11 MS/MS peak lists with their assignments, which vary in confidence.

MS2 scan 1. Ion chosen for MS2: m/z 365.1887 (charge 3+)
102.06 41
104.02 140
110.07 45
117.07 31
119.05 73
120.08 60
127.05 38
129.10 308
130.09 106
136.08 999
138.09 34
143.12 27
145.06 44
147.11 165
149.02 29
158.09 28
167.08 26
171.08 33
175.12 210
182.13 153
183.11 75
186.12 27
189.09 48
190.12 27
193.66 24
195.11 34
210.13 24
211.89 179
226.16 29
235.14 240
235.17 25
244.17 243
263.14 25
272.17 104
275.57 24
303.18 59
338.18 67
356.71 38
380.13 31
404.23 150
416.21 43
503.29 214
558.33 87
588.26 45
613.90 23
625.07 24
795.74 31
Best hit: YVGSEGKEPK
Assignment confidence: 0.90
Modifications: none
Monoisotopic mass: 1092.5451 Da
Intensity explained: 54%
Bond coverage: 4 of 9
Protein: Transcription-repair-coupling factor (mfd, P37474)
Measured neutral mass: 1092.544 Da
Fragment assignments:
imm. Y: 136.08
y1-H2O: 129.10
y2: 244.17
a2: 235.14
y1: 147.11
y1-NH3: 130.09
y5: 558.33
int GS: 145.06
y8^2: 416.21
imm. E: 102.06
int GS-H2O: 127.05
int GS-CO: 117.07
y2-H2O: 226.16
int GK: 186.12
b2: 263.14

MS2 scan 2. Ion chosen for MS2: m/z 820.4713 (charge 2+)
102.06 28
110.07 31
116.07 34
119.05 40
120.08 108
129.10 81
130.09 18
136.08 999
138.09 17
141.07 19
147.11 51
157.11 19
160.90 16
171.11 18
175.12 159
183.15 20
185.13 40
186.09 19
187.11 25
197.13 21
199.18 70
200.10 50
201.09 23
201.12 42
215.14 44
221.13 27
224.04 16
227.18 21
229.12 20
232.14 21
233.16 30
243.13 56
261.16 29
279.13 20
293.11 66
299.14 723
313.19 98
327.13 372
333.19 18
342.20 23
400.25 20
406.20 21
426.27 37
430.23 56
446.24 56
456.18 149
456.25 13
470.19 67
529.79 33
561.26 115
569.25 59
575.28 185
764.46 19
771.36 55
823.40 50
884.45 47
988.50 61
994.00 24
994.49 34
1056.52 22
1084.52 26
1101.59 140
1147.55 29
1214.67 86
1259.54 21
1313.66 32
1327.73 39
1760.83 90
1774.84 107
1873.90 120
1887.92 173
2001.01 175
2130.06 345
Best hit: QALLIIDEIQTGIGR
Assignment confidence: 0.90
Modifications: none
Monoisotopic mass: 1638.9305 Da
Intensity explained: 12%
Bond coverage: 7 of 14
Protein: Acetylornithine aminotransferase (argD, P36839)
Measured neutral mass: 1638.928 Da
Fragment assignments:
y1: 175.12
y10: 1101.59
b3: 313.19
y11: 1214.67
y9: 988.50
b2: 200.10
y12: 1327.73
b4: 426.27
imm. E: 102.06
y2: 232.14
y1-H2O: 157.11

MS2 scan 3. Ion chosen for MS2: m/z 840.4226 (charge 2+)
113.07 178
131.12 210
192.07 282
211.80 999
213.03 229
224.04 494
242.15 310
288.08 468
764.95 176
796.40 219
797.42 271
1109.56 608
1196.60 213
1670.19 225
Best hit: IQNGASPEDFAVLYR
Assignment confidence: 0.60
Measured neutral mass: 1678.831 Da
Fragment assignments:
y9: 1109.56
b2: 242.15
y10: 1196.60

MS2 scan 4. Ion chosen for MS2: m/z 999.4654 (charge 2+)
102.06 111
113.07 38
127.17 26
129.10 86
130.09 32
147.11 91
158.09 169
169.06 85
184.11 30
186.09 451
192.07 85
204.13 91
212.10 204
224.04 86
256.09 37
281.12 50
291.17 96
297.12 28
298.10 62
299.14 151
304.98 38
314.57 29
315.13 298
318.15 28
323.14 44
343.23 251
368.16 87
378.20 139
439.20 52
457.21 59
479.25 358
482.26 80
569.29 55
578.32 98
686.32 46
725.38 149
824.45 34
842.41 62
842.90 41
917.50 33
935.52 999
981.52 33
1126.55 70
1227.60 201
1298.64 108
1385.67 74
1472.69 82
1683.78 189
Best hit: NAEPNSSATQC[+71.0371]VFVTSSGK
Assignment confidence: 0.90
Protein: Uncharacterized protein YlaL (ylaL, O07636)
Measured neutral mass: 1996.916 Da
Fragment assignments:
b2: 186.09
y5: 479.25
b3: 315.13
int PN: 212.10
y11: 1227.60
y16: 1683.78
a2: 158.09
int PNS: 299.14
y7: 725.38
y4: 378.20
imm. E: 102.06
y12: 1298.64
y6: 578.32
y3: 291.17
y2: 204.13
y1: 147.11
y1-H2O: 129.10
b2-NH3: 169.06
y14: 1472.69
y13: 1385.67
y10: 1126.55
b3-NH3: 298.10
y16^2: 842.41
int PNS-H2O: 281.12
y8: 824.45
y1-NH3: 130.09
int PN-CO: 184.11
b3-H2O: 297.12

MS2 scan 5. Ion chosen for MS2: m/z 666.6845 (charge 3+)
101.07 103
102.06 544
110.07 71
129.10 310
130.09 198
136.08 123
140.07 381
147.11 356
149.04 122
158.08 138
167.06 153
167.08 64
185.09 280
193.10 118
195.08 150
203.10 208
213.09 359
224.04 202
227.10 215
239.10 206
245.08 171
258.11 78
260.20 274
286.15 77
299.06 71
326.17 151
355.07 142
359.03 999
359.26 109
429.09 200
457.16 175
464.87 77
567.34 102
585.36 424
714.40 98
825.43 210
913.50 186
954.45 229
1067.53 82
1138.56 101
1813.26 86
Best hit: ETEDVLRELAQEPEVLK
Assignment confidence: 0.90
Modifications: none
Monoisotopic mass: 1997.0317 Da
Intensity explained: 55%
Bond coverage: 6 of 16
Protein: Probable ATP-dependent RNA helicase YfmL (yfmL, O34750)
Measured neutral mass: 1997.032 Da
Fragment assignments:
a1: 102.06
y5: 585.36
b2-H2O: 213.09
y1: 147.11
y1-H2O: 129.10
y2: 260.20
b8-H2O: 954.45
int EP: 227.10
a2: 203.10
y1-NH3: 130.09
y8: 913.50
b4-H2O: 457.16
int ED: 245.08
int PEV: 326.17
y3: 359.26
imm. Q: 101.07
y5-H2O: 567.34
b10-H2O: 1138.56
y6: 714.40
b9-H2O: 1067.53
int QE: 258.11
int RE: 286.15

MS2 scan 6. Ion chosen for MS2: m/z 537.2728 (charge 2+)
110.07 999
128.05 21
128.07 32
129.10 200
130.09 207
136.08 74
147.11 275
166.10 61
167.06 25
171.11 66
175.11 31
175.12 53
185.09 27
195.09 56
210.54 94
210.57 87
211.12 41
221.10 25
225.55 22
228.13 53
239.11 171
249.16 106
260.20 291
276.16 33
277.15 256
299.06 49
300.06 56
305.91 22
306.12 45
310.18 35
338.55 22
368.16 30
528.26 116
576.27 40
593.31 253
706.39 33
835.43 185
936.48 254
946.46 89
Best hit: HTEIPGYTR
Assignment confidence: 0.99
Modifications: none
Monoisotopic mass: 1072.5302 Da
Intensity explained: 45%
Bond coverage: 5 of 8
Protein: 3'-5' exonuclease DinG (dinG, P54394)
Measured neutral mass: 1072.531 Da
Fragment assignments:
imm. H: 110.07
y8: 936.48
y5: 593.31
b2: 239.11
parent-H2O^2: 528.26
imm. Y: 136.08
y1: 175.12
a2: 211.12
y6: 706.39
b3: 368.16
b2-H2O: 221.10

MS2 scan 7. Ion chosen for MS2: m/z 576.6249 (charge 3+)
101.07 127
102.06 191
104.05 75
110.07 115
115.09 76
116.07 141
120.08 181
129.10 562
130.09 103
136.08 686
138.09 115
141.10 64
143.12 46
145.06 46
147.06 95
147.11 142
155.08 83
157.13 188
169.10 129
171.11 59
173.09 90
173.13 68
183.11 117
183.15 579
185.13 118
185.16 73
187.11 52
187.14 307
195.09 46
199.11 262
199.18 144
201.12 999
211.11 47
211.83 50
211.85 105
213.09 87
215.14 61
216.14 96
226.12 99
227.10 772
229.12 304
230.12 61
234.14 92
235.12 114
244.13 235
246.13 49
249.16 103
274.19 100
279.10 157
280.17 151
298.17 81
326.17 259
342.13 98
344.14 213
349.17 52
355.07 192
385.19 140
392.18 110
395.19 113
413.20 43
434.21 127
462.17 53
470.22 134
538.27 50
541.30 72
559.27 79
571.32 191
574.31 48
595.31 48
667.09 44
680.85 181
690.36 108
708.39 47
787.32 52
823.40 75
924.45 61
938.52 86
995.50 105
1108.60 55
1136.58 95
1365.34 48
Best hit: DLDYIIATDHPAEVR
Assignment confidence: 0.99
Modifications: none
Monoisotopic mass: 1726.8526 Da
Intensity explained: 28%
Bond coverage: 8 of 14
Protein: DNA polymerase/3'-5' exonuclease PolX (polX, P94544)
Measured neutral mass: 1726.853 Da
Fragment assignments:
a2: 201.12
imm. Y: 136.08
b2: 229.12
b3: 344.14
imm. E: 102.06
y5: 571.32
imm. H: 110.07
int LDY: 392.18
y6-H2O: 690.36
y9: 995.50
y2: 274.19
y7: 823.40
y8: 924.45
b2-H2O: 211.11
y6: 708.39

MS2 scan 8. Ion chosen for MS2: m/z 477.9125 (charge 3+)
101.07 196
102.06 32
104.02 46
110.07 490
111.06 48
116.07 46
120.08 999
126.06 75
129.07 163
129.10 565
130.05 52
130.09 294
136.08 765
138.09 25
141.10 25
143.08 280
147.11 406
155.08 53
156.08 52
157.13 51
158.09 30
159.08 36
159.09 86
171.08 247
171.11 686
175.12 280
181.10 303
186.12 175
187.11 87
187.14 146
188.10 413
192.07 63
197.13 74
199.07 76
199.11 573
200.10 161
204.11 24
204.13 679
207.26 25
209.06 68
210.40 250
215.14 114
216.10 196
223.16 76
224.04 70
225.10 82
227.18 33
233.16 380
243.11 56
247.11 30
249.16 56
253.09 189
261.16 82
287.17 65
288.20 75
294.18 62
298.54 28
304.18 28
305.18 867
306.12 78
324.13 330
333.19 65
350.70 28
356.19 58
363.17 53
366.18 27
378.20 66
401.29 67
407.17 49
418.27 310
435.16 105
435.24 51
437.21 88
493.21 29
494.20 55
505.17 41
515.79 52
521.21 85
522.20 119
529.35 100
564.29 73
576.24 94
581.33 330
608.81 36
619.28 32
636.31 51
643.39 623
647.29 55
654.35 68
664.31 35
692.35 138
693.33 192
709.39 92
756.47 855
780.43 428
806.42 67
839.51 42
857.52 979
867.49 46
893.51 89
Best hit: NTADHIAQYLTGK
Assignment confidence: 0.99
Modifications: none
Monoisotopic mass: 1430.7154 Da
Intensity explained: 42%
Bond coverage: 10 of 12
Protein: DEAD-box ATP-dependent RNA helicase CshB (cshB, P54475)
Measured neutral mass: 1430.716 Da
Fragment assignments:
y3: 305.18
imm. Y: 136.08
y2: 204.13
y1-H2O: 129.10
imm. H: 110.07
y7: 780.43
a2: 188.10
y1: 147.11
y5: 581.33
int ADH: 324.13
y4: 418.27
y1-NH3: 130.09
imm. Q: 101.07
b2: 216.10
y2-H2O: 186.12
b5-NH3: 522.20
y6: 709.39
y8: 893.51
int ADHI: 437.21
y2-NH3: 187.11
b5-H2O: 521.21
b2-NH3: 199.07
y10-H2O^2: 564.29
int YLT: 378.20
y3-H2O: 287.17
int AQY: 363.17
y9^2: 515.79
y11^2: 608.81
int DHI: 366.18

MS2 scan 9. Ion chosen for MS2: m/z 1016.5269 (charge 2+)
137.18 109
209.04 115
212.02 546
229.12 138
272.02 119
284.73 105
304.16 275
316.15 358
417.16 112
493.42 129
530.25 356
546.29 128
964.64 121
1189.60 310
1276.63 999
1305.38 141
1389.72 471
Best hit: LSDVDLLSSAETAALLEER
Assignment confidence: 0.90
Modifications: none
Monoisotopic mass: 2031.0372 Da
Intensity explained: 69%
Bond coverage: 7 of 18
Protein: Surfactin synthase subunit 2 (srfAB, Q04747)
Measured neutral mass: 2031.039 Da
Fragment assignments:
y12: 1276.63
y13: 1389.72
b3: 316.15
b5: 530.25
y11: 1189.60
y2: 304.16
int DL: 229.12
y4: 546.29
int SDVD: 417.16

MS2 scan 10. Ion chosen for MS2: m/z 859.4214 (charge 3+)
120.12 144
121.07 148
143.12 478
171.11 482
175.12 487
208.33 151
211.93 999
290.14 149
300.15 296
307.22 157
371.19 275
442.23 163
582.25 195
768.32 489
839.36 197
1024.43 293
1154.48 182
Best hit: GLEAASAQLEVIQIEGQAADYEDR
Assignment confidence: 0.90
Modifications: none
Monoisotopic mass: 2575.2402 Da
Intensity explained: 63%
Bond coverage: 9 of 23
Protein: Surfactin synthase subunit 1 (srfAA, P27206)
Measured neutral mass: 2575.242 Da
Fragment assignments:
y6: 768.32
y1: 175.12
b2: 171.11
a2: 143.12
b3: 300.15
y9: 1024.43
b4: 371.19
y4: 582.25
b5: 442.23
y2: 290.14

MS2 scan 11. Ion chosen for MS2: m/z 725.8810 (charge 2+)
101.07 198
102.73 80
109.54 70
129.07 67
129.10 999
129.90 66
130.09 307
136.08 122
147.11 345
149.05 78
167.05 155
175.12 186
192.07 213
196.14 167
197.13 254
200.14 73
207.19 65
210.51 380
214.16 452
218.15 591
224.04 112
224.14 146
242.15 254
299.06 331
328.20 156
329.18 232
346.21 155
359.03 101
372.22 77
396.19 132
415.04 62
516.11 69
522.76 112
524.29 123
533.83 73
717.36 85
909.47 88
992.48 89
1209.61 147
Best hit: QLGDKSEYALQAK
Assignment confidence: 0.99
Modifications: none
Monoisotopic mass: 1449.7464 Da
Intensity explained: 62%
Bond coverage: 6 of 12
Protein: Bifunctional protein GlmU (glmU, A0A6M4JBW5)
Measured neutral mass: 1449.747 Da
Fragment assignments:
y1-H2O: 129.10
y2: 218.15
a2: 214.16
y1: 147.11
y1-NH3: 130.09
b2: 242.15
y3-NH3: 329.18
a1: 101.07
y3-H2O: 328.20
y3: 346.21
y11: 1209.61
b2-H2O: 224.14
b4-H2O: 396.19
imm. Y: 136.08
b9: 992.48
y8: 909.47
parent-NH3^2: 717.36
y2-H2O: 200.14

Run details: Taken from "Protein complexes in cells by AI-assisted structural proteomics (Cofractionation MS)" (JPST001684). The sample was taken from Bacillus subtilis subsp. subtilis str. 168. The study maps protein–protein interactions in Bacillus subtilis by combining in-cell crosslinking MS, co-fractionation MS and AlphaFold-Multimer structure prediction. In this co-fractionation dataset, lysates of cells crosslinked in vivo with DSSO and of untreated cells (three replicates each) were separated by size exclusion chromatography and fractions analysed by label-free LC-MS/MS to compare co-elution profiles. Digestion enzyme: trypsin. Mass spectrometer used: Q Exactive.